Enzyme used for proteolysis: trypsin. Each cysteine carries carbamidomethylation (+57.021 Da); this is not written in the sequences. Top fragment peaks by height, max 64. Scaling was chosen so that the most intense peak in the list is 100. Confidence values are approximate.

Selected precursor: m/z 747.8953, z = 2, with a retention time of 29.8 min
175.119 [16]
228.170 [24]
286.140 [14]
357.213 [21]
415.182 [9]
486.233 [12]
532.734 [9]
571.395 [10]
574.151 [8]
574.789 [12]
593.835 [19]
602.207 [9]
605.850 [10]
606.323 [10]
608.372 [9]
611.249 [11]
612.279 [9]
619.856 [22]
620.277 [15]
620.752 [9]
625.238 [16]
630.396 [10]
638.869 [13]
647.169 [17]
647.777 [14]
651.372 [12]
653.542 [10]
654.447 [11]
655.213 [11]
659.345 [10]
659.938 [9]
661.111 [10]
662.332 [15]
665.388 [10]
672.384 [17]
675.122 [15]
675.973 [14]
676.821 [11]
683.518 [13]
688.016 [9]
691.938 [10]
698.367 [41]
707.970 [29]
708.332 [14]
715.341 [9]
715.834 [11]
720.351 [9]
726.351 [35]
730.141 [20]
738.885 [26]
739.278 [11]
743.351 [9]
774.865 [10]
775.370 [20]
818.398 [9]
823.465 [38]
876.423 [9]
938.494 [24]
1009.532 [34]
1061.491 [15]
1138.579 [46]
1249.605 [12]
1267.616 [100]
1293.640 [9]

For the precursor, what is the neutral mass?
With 1.00728 as the proton mass, (m/z − 1.00728) × 2 = 1493.776 Da.

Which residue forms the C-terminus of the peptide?
Arginine (R).

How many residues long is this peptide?
13 amino acid residues.

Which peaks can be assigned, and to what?
y1 +R = 175.119, y7 = 823.465, y8 +D = 938.494, y9 +A = 1009.532, y10 +E = 1138.579, y11 +E = 1267.616, y12²⁺ +K = 698.367, b2 +VK = 228.170, b3 +E = 357.213, y11-H2O = 1249.605, precursor-H2O²⁺ = 738.885

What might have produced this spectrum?
VKEEADGTTLLYR (almost certain)

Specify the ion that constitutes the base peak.
The identity of the m/z 1267.616 peak is y11: the last 11 residues (EEADGTTLLYR), charge 1+.

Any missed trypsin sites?
No cut occurred after K2, so the count is 1.

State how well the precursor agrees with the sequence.
Against the calculated m/z of 747.8936, the error is +2.3 ppm.